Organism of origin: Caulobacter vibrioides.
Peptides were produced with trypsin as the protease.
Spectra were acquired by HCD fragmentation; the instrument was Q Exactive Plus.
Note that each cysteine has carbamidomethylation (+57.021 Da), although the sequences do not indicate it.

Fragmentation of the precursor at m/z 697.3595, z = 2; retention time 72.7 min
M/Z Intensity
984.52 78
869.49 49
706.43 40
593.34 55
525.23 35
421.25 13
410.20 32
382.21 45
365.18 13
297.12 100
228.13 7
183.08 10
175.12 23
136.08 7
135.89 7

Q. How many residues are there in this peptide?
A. 12 residues.

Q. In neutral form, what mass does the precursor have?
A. Computed: 1392.704 Da. Method: (m/z − 1.00728) × 2.

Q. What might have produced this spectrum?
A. {"[-17.0265]-QANIDYLTAFVR": "99%"}

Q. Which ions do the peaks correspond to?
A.
- Y immonium, 136.08
- y1, 175.12
- b2, 183.08
- internal NI, 228.13
- b3, 297.12
- a4, 382.21
- b4, 410.20
- y3, 421.25
- b5, 525.23
- y5, 593.34
- y6, 706.43
- y7, 869.49
- y8, 984.52

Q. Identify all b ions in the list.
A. b2, b3, b4 and b5.